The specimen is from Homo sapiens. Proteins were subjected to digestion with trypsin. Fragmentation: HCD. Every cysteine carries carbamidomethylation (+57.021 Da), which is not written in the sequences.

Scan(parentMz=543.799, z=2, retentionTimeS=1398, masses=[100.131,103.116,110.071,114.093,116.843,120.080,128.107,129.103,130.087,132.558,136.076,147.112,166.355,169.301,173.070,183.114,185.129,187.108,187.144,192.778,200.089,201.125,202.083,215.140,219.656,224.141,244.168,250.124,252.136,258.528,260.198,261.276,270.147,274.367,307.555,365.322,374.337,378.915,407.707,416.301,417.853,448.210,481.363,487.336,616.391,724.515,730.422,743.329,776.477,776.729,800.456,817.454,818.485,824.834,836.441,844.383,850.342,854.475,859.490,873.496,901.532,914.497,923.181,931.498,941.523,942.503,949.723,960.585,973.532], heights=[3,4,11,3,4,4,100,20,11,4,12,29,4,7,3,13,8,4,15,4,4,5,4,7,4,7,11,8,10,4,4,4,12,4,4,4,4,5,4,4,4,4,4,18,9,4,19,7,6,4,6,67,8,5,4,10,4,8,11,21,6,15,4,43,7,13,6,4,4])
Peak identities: 128.11 a1; 129.10 y1-H2O; 130.09 y1-NH3; 147.11 y1; 202.08 internal NS; 252.14 b2-H2O; 260.20 y2; 270.15 b2; 416.30 y3; 487.34 y4; 730.42 y6; 817.45 y7; 931.50 y8
Proposed peptide: (+42.01)-LNSNEARLK
P(correct): 0.99
Modified residues: acetylation on the N-terminus
Elemental formula: C45H79N15O16
Backbone bonds with an ion: 7 of 8
Protein's organism: Homo sapiens
Observed mass: 1085.583 Da
Order not shown by the fragments: N4-E5